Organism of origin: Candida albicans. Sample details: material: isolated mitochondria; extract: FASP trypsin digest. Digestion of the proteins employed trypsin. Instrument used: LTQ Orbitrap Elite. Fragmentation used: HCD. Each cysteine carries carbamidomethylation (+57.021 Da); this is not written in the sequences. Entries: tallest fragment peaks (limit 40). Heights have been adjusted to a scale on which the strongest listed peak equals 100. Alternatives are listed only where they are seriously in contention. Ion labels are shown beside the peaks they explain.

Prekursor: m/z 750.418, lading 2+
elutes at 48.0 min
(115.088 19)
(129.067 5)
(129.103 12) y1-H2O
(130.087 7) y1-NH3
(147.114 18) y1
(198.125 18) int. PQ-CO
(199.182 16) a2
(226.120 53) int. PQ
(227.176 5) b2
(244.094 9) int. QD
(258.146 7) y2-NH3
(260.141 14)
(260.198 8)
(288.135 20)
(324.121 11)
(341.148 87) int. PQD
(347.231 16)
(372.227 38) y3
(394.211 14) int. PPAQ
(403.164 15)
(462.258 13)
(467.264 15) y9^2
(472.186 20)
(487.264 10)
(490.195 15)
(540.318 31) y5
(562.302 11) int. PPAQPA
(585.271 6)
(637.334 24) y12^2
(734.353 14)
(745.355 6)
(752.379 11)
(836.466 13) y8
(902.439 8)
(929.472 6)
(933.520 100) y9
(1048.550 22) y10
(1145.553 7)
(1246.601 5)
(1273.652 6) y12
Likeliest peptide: LLPQDPPAQPAPQK (near certain, 99%)
Modifications: none; Molecular formula: C68H110N18O20; Monoisotopic mass: 1498.8144 Da; Share of listed intensity explained: 69%; Backbone bonds with an ion: 7 of 13; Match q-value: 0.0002; Protein's organism: Candida albicans; Precursor neutral mass: 1498.821 Da